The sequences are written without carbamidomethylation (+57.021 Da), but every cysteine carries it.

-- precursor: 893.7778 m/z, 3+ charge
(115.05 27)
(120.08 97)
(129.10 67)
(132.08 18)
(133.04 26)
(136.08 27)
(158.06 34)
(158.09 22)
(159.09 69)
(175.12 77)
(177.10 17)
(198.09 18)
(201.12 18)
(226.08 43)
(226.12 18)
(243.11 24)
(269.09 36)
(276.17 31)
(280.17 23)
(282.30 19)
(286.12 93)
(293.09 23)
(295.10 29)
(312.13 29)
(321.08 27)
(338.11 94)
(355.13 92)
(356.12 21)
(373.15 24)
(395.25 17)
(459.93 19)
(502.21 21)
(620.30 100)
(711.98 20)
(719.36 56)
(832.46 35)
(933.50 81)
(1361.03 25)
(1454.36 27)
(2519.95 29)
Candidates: {"(+43.01)-NQSFCPTVNLDKLWTLVSEQTR": 0.40}
Fragment assignments:
mz,ion
120.08,immonium F
133.04,immonium C(cam)
158.06,b1
158.09,y1-NH3
159.09,immonium W
175.12,y1
201.12,internal TV
269.09,b2-NH3
276.17,y2
286.12,b2
355.13,b3-H2O
356.12,b3-NH3
373.15,b3
502.21,b4-H2O
620.30,y5
832.46,y7
933.50,y8

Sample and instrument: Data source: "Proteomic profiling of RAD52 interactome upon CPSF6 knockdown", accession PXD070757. This sample is of Homo sapiens origin. Conditions of this sample: strain: HEK293T; material: cells; treatment: RAD52-FLAG bait; extract: anti-FLAG immunoprecipitation. Digestion was done with trypsin. Acquisition: HCD on Q Exactive.